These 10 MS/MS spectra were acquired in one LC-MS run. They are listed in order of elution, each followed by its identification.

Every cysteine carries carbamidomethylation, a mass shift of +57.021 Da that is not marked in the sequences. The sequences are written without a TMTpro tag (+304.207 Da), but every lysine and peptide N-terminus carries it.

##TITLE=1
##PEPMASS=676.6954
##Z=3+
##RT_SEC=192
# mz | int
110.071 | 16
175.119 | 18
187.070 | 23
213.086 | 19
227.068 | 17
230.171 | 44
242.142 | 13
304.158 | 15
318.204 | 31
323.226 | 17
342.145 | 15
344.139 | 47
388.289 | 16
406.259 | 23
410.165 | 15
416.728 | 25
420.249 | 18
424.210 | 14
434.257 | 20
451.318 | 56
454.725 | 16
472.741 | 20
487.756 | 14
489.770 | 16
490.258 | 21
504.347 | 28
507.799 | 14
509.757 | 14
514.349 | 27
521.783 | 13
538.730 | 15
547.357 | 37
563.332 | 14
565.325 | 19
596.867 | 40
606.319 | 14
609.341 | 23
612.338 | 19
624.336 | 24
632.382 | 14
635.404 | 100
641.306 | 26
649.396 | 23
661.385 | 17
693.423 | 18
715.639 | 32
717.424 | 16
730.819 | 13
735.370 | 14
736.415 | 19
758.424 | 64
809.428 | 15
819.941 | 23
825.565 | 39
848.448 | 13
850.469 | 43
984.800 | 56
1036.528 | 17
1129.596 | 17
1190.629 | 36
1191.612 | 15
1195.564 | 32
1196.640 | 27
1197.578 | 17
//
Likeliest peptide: GISSSNEGVEEPSK, 0.90
Molecular formula: C73[13C]14H144N18[15N]4O32 | Protein: CDKN2A-interacting protein (CDKN2AIP, Q9NXV6) | Neutral mass: 2027.064 Da
Ion assignments: y3++ (318.204); y1 (451.318); y3 (635.404); b4 (649.396); b5 (736.415); b6 (850.469); b8 (1036.528)

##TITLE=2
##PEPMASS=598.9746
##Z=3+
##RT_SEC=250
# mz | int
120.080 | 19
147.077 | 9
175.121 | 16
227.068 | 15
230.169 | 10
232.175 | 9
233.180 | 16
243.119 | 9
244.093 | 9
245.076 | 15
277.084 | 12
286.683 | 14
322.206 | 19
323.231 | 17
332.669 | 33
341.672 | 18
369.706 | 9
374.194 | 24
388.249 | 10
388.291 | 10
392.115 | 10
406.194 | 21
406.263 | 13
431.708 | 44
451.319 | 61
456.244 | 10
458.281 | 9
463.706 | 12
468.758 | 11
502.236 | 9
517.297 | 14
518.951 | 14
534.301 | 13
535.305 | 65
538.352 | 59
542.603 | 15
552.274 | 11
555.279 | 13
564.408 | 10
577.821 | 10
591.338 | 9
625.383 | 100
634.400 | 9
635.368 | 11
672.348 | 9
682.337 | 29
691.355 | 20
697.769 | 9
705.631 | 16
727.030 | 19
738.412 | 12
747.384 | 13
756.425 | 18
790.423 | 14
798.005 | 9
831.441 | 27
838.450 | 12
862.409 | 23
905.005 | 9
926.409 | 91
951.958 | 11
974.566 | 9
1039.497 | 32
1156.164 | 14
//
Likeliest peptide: TEM(ox)EDLMSSK, 0.99
Molecular formula: C62[13C]14H129N13[15N]4O27S2 | Protein: Myosin-9 (MYH9, P35579) | Neutral mass: 1793.902 Da
Ion assignments: int. ED-H2O (227.068); int. ED (245.076); int. EM(ox) (277.084); y4-H2O++ (369.706); b1 (406.263); y1 (451.319); b2-H2O (517.297); b2 (535.305); y2 (538.352); y3 (625.383); b3 (682.337); y4-H2O (738.412); b4-CH4SO (747.384); y4 (756.425); b5-CH4SO (862.409); b5 (926.409); b6 (1039.497)

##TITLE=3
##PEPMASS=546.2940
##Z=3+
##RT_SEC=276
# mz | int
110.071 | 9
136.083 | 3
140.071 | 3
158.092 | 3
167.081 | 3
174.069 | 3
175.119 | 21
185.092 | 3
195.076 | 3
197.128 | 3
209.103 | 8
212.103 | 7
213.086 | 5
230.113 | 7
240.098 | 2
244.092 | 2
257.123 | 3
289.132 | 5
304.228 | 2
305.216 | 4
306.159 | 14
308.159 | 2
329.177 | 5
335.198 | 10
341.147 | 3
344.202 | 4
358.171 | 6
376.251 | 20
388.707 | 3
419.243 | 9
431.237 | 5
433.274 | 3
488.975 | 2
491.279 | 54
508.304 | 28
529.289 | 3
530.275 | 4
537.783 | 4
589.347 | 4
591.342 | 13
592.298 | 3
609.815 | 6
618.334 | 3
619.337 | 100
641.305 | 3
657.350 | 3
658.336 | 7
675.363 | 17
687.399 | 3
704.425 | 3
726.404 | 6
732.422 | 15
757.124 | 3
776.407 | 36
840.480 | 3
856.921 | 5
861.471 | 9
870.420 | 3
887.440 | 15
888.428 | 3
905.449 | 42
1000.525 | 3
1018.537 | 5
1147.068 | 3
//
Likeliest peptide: ADQIETQQLMR, 0.99
Molecular formula: C62[13C]7H118N18[15N]2O23S | Neutral mass: 1635.860 Da
Ion assignments: y1-NH3 (158.092); y1 (175.119); int. TQ-H2O (212.103); int. TQ (230.113); int. DQ (244.092); int. QQ (257.123); y2-NH3 (289.132); intact tag (305.216); y2 (306.159); int. TQQ (358.171); b1 (376.251); y6++ (388.707); y3 (419.243); b2 (491.279); y4-H2O (529.289); y4-NH3 (530.275); a3 (591.342); b3 (619.337); y5-NH3 (658.336); y5 (675.363); a4 (704.425); b4 (732.422); y6 (776.407); b5 (861.471); y7-H2O (887.440); y7-NH3 (888.428); y7 (905.449); y8-H2O (1000.525); y8 (1018.537)

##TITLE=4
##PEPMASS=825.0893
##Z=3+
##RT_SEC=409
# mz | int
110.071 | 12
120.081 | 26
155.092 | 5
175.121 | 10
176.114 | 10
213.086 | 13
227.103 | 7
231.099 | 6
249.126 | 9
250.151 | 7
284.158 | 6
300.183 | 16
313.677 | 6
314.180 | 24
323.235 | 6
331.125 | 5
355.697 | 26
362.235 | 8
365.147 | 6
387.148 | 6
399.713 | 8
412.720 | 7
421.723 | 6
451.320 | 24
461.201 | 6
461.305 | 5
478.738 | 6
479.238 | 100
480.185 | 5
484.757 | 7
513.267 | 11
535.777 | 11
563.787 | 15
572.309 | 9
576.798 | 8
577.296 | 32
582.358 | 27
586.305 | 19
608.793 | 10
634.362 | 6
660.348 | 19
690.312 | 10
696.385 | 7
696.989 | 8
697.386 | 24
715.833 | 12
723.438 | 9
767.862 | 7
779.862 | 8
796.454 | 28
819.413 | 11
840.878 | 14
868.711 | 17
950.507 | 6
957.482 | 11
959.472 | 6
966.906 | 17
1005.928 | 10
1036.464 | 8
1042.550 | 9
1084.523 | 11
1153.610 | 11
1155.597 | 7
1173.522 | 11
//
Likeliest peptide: GHGATNDLTFTEEVDMK, 0.99
Molecular formula: C94[13C]14H171N23[15N]4O36S | Protein: Inter-alpha-trypsin inhibitor heavy chain H3 (ITIH3, Q06033) | Neutral mass: 2472.246 Da
Ion assignments: H immonium (110.071); F immonium (120.081); int. TE-H2O (213.086); int. TE (231.099); b2++ (250.151); b4++ (314.180); int. TND (331.125); b5-H2O++ (355.697); b1 (362.235); b6-H2O++ (412.720); b6++ (421.723); y1 (451.320); b7++ (479.238); b8++ (535.777); b9-H2O++ (577.296); y2 (582.358); b9++ (586.305); y3 (697.386); y4 (796.454); precursor-NH3+++ (819.413); b7 (957.482); y14++ (959.472); y7 (1155.597)

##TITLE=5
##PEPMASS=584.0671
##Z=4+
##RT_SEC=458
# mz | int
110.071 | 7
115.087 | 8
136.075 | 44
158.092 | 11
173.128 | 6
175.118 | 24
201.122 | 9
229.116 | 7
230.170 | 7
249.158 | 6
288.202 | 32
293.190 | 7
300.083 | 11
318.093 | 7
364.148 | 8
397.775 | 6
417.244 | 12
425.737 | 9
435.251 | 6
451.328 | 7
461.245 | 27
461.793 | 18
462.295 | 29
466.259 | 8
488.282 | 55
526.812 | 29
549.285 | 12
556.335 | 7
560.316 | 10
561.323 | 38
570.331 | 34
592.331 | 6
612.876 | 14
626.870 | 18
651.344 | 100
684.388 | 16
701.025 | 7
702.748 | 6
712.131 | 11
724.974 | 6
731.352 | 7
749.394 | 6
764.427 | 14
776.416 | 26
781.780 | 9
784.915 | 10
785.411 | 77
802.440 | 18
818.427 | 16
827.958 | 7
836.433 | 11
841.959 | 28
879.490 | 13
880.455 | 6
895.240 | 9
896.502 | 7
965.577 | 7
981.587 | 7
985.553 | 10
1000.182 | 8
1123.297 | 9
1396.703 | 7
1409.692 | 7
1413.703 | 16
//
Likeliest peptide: GKEESLDSDLYAELR, 0.99
Molecular formula: C89[13C]14H167N21[15N]4O35 | Protein: Platelet basic protein (PPBP, P02775) | Neutral mass: 2332.239 Da
Ion assignments: Y immonium (136.075); y1-NH3 (158.092); int. SL-CO (173.128); y1 (175.118); int. SL (201.122); int. LD (229.116); y2 (288.202); int. DSD-H2O (300.083); int. DSD (318.093); int. YAE (364.148); b2++ (397.775); y3 (417.244); b3++ (462.295); y4 (488.282); b4++ (526.812); b5-H2O++ (561.323); b5++ (570.331); b6++ (626.870); y5 (651.344); b7++ (684.388); y6 (764.427); b9-H2O++ (776.416); b9++ (785.411); b10++ (841.959)

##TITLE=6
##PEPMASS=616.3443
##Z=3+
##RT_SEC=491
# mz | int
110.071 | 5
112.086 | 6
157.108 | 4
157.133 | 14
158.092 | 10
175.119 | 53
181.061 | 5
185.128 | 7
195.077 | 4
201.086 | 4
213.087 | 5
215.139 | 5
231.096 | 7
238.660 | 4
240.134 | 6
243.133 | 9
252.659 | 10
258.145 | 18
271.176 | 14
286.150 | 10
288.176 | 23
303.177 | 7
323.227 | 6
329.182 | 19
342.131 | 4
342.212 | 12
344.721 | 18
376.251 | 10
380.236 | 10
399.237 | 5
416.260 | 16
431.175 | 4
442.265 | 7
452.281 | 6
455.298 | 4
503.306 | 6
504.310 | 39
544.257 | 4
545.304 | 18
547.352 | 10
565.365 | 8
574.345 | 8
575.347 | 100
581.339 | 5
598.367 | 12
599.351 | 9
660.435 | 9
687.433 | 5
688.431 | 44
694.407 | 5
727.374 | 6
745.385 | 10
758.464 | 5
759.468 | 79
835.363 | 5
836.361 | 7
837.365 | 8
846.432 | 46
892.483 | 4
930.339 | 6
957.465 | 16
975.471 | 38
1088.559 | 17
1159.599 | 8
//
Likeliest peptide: AQALAIETEAELQR, 0.99
Molecular formula: C73[13C]7H136N20[15N]2O27 | Protein: Major vault protein (MVP, Q14764) | Neutral mass: 1846.011 Da
Ion assignments: R-NH3 immonium (112.086); y1-H2O (157.108); int. AL-CO (157.133); y1-NH3 (158.092); y1 (175.119); int. AL (185.128); int. EA (201.086); int. ET-H2O (213.087); int. IE-CO (215.139); int. ET (231.096); int. IE (243.133); y2-NH3 (286.150); y2 (303.177); b1 (376.251); y3-NH3 (399.237); y3 (416.260); int. ETEA (431.175); b2 (504.310); y4 (545.304); a3 (547.352); b3 (575.347); a4 (660.435); b4 (688.431); y6-H2O (727.374); y6 (745.385); b5 (759.468); y7 (846.432); y8-H2O (957.465); y8 (975.471); y9 (1088.559); y10 (1159.599)

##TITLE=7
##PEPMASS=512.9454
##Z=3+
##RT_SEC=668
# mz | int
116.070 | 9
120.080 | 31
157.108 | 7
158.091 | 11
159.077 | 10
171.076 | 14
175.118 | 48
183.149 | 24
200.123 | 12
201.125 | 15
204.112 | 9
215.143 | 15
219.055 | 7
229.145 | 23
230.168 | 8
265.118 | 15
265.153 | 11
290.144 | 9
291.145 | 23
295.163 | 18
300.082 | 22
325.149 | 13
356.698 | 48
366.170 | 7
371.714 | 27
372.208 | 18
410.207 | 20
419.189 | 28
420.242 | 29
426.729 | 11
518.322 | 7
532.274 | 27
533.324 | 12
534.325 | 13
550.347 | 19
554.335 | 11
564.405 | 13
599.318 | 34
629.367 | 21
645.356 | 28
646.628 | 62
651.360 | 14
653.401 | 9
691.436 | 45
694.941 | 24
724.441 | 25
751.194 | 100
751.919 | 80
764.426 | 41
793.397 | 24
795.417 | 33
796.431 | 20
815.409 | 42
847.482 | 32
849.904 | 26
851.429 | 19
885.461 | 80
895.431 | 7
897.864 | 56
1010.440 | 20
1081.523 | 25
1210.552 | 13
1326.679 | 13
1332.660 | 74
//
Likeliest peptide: DLFDPIIEDR, 0.99
Molecular formula: C63[13C]7H110N14[15N]2O22 | Protein: Creatine kinase B-type (CKB, P12277) | Neutral mass: 1535.814 Da
Ion assignments: F immonium (120.080); y1-H2O (157.108); y1-NH3 (158.091); y1 (175.118); y2 (290.144); y6++ (371.714); y3 (419.189); b1 (420.242); y4 (532.274); b2 (533.324); y5 (645.356); b4 (795.417)

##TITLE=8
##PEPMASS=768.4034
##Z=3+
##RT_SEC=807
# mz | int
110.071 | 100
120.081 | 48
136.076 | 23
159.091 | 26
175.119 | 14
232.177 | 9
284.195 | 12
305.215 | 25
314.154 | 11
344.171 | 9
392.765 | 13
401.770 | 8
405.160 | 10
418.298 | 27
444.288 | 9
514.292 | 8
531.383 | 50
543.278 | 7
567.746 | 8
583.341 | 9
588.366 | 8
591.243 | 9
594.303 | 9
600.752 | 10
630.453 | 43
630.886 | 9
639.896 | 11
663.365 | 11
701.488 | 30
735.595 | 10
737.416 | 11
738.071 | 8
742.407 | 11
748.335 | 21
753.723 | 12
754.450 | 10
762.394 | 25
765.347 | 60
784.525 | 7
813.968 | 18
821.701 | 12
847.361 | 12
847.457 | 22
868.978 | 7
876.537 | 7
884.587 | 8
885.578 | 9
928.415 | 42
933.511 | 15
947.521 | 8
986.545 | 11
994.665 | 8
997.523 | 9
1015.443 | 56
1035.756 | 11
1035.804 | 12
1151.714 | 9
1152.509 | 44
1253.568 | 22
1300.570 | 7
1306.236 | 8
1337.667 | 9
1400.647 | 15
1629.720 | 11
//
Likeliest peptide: LLVATTFTHSYPFCWR, 0.99
Molecular formula: C103[13C]7H160N24[15N]2O26S | Protein: Isoleucine--tRNA ligase, cytoplasmic (IARS1, P41252) | Neutral mass: 2302.188 Da
Ion assignments: H immonium (110.071); F immonium (120.081); Y immonium (136.076); W immonium (159.091); y1 (175.119); int. LVA (284.195); intact tag (305.215); y2-NH3 (344.171); int. PFC (405.160); b1 (418.298); b2 (531.383); y8-H2O++ (567.746); int. PFCW (591.243); b3 (630.453); b4 (701.488); y5-NH3 (748.335); precursor-H2O+++ (762.394); y5 (765.347); b5-H2O (784.525); b6-H2O (885.578); y6 (928.415); y7 (1015.443); b8 (1151.714); y8 (1152.509); y9 (1253.568)

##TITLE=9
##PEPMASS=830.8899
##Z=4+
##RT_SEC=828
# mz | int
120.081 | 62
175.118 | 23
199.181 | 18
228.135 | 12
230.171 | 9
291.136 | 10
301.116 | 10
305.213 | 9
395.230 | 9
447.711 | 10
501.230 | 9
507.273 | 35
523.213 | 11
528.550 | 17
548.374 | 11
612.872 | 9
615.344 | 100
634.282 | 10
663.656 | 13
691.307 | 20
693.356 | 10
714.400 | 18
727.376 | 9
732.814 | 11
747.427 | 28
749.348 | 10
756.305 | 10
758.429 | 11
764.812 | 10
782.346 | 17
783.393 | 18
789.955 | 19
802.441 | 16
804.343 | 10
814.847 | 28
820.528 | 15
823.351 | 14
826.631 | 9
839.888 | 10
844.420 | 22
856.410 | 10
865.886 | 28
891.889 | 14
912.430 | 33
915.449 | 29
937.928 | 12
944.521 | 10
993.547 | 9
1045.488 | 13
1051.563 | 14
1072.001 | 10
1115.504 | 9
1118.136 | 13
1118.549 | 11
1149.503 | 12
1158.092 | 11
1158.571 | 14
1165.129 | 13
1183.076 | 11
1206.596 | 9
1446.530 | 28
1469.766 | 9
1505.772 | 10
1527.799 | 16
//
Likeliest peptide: SDFEENGSM(ox)DNVCLFLNLANDPTIER, 0.90
Molecular formula: C134[13C]7H219N35[15N]2O51S2 | Protein: V-type proton ATPase subunit B, brain isoform (ATP6V1B2, P21281) | Neutral mass: 3319.530 Da
Ion assignments: F immonium (120.081); y1 (175.118); int. ENG (301.116); intact tag (305.213); b2 (507.273); y5 (615.344); y12-NH3++ (693.356); b4 (783.393); precursor-NH3++++ (826.631); y7 (844.420); b5 (912.430); y8 (915.449)

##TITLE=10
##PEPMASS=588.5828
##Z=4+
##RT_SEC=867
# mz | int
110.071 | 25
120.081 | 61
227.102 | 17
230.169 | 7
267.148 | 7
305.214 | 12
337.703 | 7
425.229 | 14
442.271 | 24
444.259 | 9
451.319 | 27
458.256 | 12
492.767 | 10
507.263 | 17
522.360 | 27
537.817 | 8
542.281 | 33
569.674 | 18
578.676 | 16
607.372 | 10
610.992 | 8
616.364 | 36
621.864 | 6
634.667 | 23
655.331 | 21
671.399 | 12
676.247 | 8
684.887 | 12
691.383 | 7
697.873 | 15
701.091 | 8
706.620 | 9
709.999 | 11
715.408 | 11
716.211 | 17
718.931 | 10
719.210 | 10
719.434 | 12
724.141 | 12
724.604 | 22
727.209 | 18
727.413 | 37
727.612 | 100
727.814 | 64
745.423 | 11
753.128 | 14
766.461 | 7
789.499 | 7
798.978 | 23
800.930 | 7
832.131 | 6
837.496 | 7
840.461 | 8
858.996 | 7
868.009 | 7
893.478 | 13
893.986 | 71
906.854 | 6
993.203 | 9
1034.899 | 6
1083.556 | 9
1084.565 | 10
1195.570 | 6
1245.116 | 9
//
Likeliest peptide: HPYFYAPELLFFAK, 0.90
Molecular formula: C106[13C]14H169N19[15N]4O25 | Protein: Albumin (ALB, P02768) | Neutral mass: 2350.302 Da
Ion assignments: H immonium (110.071); F immonium (120.081); intact tag (305.214); b4++ (425.229); b1 (442.271); y1 (451.319); y2 (522.360); b6++ (542.281); b8++ (655.331); b6 (1083.556); b6 isotope (1084.565)

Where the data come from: The biological source of the sample is Homo sapiens. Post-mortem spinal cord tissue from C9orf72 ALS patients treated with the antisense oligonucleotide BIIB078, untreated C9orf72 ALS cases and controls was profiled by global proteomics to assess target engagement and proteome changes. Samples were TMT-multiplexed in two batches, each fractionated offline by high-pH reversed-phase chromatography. Sample details: run type: fraction series; material: spinal cord tissue; extract: high-pH reversed-phase peptide fraction; fraction: 55. Proteolysis was carried out with trypsin. Instrument used: Orbitrap Astral. Fragmentation used: HCD.